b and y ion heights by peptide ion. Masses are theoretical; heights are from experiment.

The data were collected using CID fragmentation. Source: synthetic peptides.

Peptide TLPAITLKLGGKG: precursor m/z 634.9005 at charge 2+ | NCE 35
383.229=10 (b4); 431.261=10 (y5); 443.790=20 (y9(2+)); 496.313=10 (b5);
527.835=999 (y11(2+)); 559.356=30 (y6); 597.361=20 (b6); 672.440=20 (y7);
773.488=60 (y8); 886.572=30 (y9); 957.609=10 (y10); 1054.662=70 (y11)

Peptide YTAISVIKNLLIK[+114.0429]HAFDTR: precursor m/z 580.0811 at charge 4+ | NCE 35
265.118=50 (b2); 276.167=170 (y2); 449.239=10 (b4); 494.752=20 (y7(2+));
495.785=10 (b9(2+)); 524.656=10 (b13(3+)); 536.271=10 (b5); 538.262=30 (y4);
551.294=50 (y8(2+)); 552.327=60 (b10(2+)); 594.684=20 (y14(3+)); 607.836=60 (y9(2+));
609.299=30 (y5); 623.695=170 (y15(3+)); 661.390=140 (y16(3+)); 664.378=10 (y10(2+));
685.069=999 (y17(3+)); 718.751=110 (y18(3+)); 721.399=20 (y11(2+)); 748.424=10 (b7);
855.009=10 (b14(2+)); 890.528=100 (b15(2+)); 891.523=20 (y14(2+))

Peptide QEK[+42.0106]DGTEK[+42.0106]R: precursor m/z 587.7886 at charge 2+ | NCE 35
175.119=60 (y1); 258.108=90 (b2); 288.161=10 (y4(2+)); 300.635=20 (b5(2+));
345.224=260 (y2); 374.185=10 (y6(2+)); 415.680=10 (b7(2+)); 428.214=140 (b3);
459.238=340 (y7(2+)); 474.267=170 (y3); 500.733=20 (b8(2+)); 523.759=50 (y8(2+));
543.241=100 (b4); 575.315=140 (y4); 600.262=10 (b5); 632.336=180 (y5);
701.310=30 (b6); 747.363=999 (y6); 830.353=50 (b7); 917.469=160 (y7);
1000.458=20 (b8); 1046.511=40 (y8)

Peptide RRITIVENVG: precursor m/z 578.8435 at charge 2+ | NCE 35
313.210=30 (b2); 320.716=40 (b5(2+)); 370.250=110 (b6(2+)); 418.193=10 (y4);
426.294=100 (b3); 434.772=679 (b7(2+)); 491.793=999 (b8(2+)); 500.793=20 (y9(2+));
517.262=10 (y5); 527.341=639 (b4); 541.327=360 (b9(2+)); 640.425=30 (b5);
739.494=30 (b6); 868.536=30 (b7); 982.579=40 (b8); 1000.579=20 (y9)

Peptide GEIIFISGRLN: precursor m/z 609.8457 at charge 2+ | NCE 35
187.071=20 (b2); 246.145=70 (y2); 300.155=160 (b3); 330.195=20 (y6(2+));
402.246=70 (y3); 413.239=200 (b4); 459.267=430 (y4); 460.272=100 (y8(2+));
487.277=180 (b9(2+)); 516.814=70 (y9(2+)); 543.819=549 (b10(2+)); 546.299=659 (y5);
560.308=400 (b5); 581.335=999 (y10(2+)); 659.383=430 (y6); 673.392=300 (b6);
760.424=210 (b7); 806.452=549 (y7); 817.445=40 (b8); 919.536=110 (y8);
973.547=260 (b9); 1032.620=30 (y9); 1086.631=230 (b10)

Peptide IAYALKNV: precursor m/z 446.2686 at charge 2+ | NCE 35
185.128=300 (b2); 232.129=70 (y2); 348.192=130 (b3); 354.208=260 (y6(2+));
360.224=150 (y3); 387.729=100 (b7(2+)); 389.727=20 (y7(2+)); 419.229=160 (b4);
473.308=250 (y4); 532.313=150 (b5); 544.345=250 (y5); 660.408=90 (b6);
707.409=999 (y6); 774.451=160 (b7); 778.446=80 (y7)

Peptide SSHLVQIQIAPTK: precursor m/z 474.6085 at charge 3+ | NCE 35
147.113=43 (y1); 173.110=21 (y3(2+)); 208.629=32 (y4(2+)); 213.111=21 (b4(2+));
248.160=32 (y2); 262.645=11 (b5(2+)); 265.171=43 (y5(2+)); 312.130=11 (b3);
326.674=193 (b6(2+)); 329.200=183 (y6(2+)); 345.213=193 (y3); 383.216=580 (b7(2+));
385.742=354 (y7(2+)); 416.250=548 (y4); 425.214=54 (b4); 447.246=999 (b8(2+));
449.771=204 (y8(2+)); 499.306=32 (y9(2+)); 503.788=311 (b9(2+)); 524.283=118 (b5);
529.334=988 (y5); 539.306=150 (b10(2+)); 555.848=54 (y10(2+)); 587.833=86 (b11(2+));
624.377=54 (y11(2+)); 638.356=86 (b12(2+)); 652.341=365 (b6); 657.393=559 (y6);
765.425=172 (b7); 770.477=118 (y7); 893.484=86 (b8)

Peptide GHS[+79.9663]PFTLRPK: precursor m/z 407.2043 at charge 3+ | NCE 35
122.586=20 (y2(2+)); 147.113=30 (y1); 195.088=440 (b2); 200.637=10 (y3(2+));
244.166=140 (y2); 257.179=120 (y4(2+)); 303.607=10 (b5(2+)); 307.703=500 (y5(2+));
354.131=210 (b6(2+)); 362.086=330 (b3); 381.237=420 (y6(2+)); 400.267=220 (y3);
429.763=669 (y7(2+)); 459.139=20 (b4); 488.724=290 (b8(2+)); 513.351=999 (y4);
537.250=90 (b9(2+)); 581.792=20 (y9(2+)); 606.207=210 (b5); 614.398=689 (y5);
707.255=10 (b6); 761.467=20 (y6)

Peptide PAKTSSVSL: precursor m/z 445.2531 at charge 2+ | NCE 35
132.102=70 (y1); 169.097=110 (b2); 219.134=769 (y2); 243.140=10 (b5(2+));
286.656=10 (b6(2+)); 297.192=110 (b3); 318.202=100 (y3); 336.190=80 (b7(2+));
379.706=440 (b8(2+)); 398.240=50 (b4); 405.234=50 (y4); 485.272=100 (b5);
492.266=20 (y5); 572.304=110 (b6); 593.314=60 (y6); 671.372=999 (b7);
721.409=380 (y7); 758.404=190 (b8); 792.446=220 (y8)